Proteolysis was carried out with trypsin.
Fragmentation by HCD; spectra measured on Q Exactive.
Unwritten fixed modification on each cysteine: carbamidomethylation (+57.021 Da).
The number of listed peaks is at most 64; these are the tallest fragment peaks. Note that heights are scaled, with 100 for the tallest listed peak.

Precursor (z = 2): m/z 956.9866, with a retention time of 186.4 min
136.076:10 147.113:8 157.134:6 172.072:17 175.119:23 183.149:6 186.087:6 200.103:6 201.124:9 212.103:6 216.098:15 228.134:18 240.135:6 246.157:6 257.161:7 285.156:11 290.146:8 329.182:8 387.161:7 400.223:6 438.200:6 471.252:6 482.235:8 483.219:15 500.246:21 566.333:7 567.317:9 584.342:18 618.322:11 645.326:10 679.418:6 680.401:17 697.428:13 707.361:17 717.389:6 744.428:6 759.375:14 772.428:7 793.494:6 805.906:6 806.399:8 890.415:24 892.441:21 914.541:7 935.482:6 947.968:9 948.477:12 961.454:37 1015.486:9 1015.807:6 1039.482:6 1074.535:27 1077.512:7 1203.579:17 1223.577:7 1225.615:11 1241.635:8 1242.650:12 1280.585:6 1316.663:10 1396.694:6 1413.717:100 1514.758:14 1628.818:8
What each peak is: 172.072 [b2], 175.119 [y1], 216.098 [int. NT], 228.134 [int. NI], 257.161 [a3], 285.156 [b3], 290.146 [y2], 329.182 [int. INT], 482.235 [b5-H2O], 483.219 [b5-NH3], 500.246 [b5], 645.326 [y5], 707.361 [y12^2], 759.375 [y6], 805.906 [y14-H2O^2], 806.399 [y14-NH3^2], 890.415 [y7], 935.482 [b9-NH3], 947.968 [precursor-H2O^2], 948.477 [precursor-NH3^2], 961.454 [y8], 1074.535 [y9], 1203.579 [y10], 1316.663 [y11], 1396.694 [y12-NH3], 1413.717 [y12], 1514.758 [y13], 1628.818 [y14]
Candidate peptides:
1. GNINTPLELAMNNQIDR (99%)
Molecular formula: C79H133N25O28S
Theoretical neutral mass: 1911.9473 Da
Matched intensity: 61%
Bond coverage: 13 of 16
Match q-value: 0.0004
Neutral mass: 1911.959 Da
Order not shown by the fragments: G1-N2, N13-I15